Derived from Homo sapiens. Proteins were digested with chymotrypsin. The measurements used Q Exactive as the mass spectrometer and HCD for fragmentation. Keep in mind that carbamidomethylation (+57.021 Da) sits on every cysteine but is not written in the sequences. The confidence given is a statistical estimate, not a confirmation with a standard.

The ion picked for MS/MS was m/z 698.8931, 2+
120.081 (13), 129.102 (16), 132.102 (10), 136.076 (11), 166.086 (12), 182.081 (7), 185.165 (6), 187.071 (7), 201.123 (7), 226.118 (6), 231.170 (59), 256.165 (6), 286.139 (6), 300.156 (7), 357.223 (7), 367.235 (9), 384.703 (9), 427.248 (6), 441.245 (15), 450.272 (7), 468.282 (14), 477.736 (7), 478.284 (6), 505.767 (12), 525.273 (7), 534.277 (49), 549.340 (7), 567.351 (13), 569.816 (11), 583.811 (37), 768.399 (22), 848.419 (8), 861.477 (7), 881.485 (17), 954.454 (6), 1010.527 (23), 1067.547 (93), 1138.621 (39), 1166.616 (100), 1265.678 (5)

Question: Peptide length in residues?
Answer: Residues: 13.

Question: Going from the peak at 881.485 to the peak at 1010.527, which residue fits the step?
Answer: Between the peaks lies a gap of 129.042, matching glutamate (E), for which the residue mass is 129.043.

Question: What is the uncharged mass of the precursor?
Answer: Result 1395.772 Da; calc: (m/z − 1.00728) × 2.

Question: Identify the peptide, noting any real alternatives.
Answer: {"LSRPQDALEGVVL": "99%"}

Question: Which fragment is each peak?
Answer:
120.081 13 ?
129.102 16 ?
132.102 10 y1
136.076 11 ?
166.086 12 ?
182.081 7 ?
185.165 6 ?
187.071 7 DA internal
201.123 7 b2
226.118 6 PQ internal
231.170 59 y2
256.165 6 GVV internal
286.139 6 EGV internal
300.156 7 DAL internal
357.223 7 b3
367.235 9 ?
384.703 9 b7^2
427.248 6 ?
441.245 15 b8^2
450.272 7 ?
468.282 14 ?
477.736 7 ?
478.284 6 ?
505.767 12 b9^2
525.273 7 b10-18^2
534.277 49 b10^2
549.340 7 ?
567.351 13 ?
569.816 11 ?
583.811 37 b11^2
768.399 22 b7
848.419 8 ?
861.477 7 ?
881.485 17 b8
954.454 6 ?
1010.527 23 b9
1067.547 93 b10
1138.621 39 a11
1166.616 100 b11
1265.678 5 b12

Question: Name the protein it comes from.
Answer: ATPase family AAA domain-containing protein 3A (ATAD3A, Q9NVI7), residues 308 to 320.

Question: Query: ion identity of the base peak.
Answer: m/z 1166.616 corresponds to b11, i.e. the first 11 residues (LSRPQDALEGV), charge 1+.

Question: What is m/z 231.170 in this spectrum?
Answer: The signal at m/z 231.170 is annotated y2: the last 2 residues (VL), charge 1+.

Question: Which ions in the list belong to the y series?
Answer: y1 and y2.